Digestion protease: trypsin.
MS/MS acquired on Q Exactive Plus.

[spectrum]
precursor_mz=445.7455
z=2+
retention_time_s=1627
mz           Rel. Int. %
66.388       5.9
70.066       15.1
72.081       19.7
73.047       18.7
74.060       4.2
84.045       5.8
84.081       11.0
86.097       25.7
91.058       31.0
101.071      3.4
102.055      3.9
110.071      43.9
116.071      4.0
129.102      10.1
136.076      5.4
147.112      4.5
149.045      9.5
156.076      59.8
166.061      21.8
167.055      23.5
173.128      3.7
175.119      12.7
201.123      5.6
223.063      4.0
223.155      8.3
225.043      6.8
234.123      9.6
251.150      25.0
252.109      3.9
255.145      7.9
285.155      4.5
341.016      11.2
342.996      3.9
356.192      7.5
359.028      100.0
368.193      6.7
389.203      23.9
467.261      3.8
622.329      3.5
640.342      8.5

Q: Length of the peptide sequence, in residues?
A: Residues: 8.

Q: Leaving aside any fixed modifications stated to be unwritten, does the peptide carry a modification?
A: The answer is no.

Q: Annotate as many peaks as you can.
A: 156.076 (y1 +H) | 255.145 (y2 +V) | 356.192 (y3 +T) | 640.342 (y6 +NAV) | 389.203 (y7++ +H) | 251.150 (b2 +IH) | 622.329 (y6-H2O) | 223.155 (a2) | 285.155 (internal NAV) | 72.081 (Imm-V) | 74.060 (Imm-T) | 86.097 (Imm-L/I) | 110.071 (Imm-H)

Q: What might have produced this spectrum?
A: IHNAVTVH
Match confidence: firm
Could also be: n/a